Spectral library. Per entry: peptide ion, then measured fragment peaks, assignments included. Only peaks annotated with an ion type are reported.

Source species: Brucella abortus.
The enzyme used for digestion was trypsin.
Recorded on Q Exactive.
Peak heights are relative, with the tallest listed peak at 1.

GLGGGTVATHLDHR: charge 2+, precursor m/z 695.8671
143.117;0.167 <a2>
171.113;0.049 <b2>
175.120;0.342 <y1>
312.179;1.000 <y2>
425.216;0.061 <y7++>
427.207;0.058 <y3>
540.285;0.077 <y4>
601.799;0.064 <y12-H2O++>
610.803;0.164 <y12++>
677.348;0.420 <y5>
778.387;0.243 <y6>
849.435;0.473 <y7>
948.488;0.218 <y8>
964.523;0.048 <b11>
1079.546;0.258 <b12>
1220.605;0.150 <y12>
Certainty: 99%

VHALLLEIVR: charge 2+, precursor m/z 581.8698
175.119;0.120 <y1>
237.136;0.545 <b2>
308.172;0.327 <b3>
532.333;0.205 <y9++>
629.397;0.072 <y5>
742.481;0.104 <y6>
855.573;0.456 <y7>
926.609;1.000 <y8>
Certainty: 99%

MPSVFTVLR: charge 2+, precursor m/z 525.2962
120.082;0.096 <immonium F>
157.097;0.062 <internal PS-CO>
175.119;0.118 <y1>
185.092;0.189 <internal PS>
284.161;0.089 <internal PSV>
298.121;0.067 <b3-H2O>
459.777;0.061 <y8++>
488.321;0.192 <y4>
635.388;0.681 <y5>
734.452;0.311 <y6>
821.490;1.000 <y7>
918.543;0.680 <y8>
Certainty: 99%

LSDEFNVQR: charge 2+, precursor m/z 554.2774
120.082;0.102 <immonium F>
173.129;0.354 <a2>
201.124;0.187 <b2>
203.067;0.080 <internal SD>
217.083;0.081 <internal DE-CO>
245.077;0.120 <internal DE>
286.151;0.109 <y2-NH3>
298.141;0.080 <b3-H2O>
303.177;0.159 <y2>
316.151;0.083 <b3>
332.110;0.087 <internal SDE>
402.248;0.128 <y3>
499.264;0.039 <y4-NH3>
516.291;0.360 <y4>
663.359;0.566 <y5>
774.388;0.113 <y6-H2O>
792.402;0.474 <y6>
890.407;0.038 <y7-NH3>
907.429;0.854 <y7>
976.449;0.096 <y8-H2O>
977.435;0.105 <y8-NH3>
994.461;1.000 <y8>
Certainty: 99%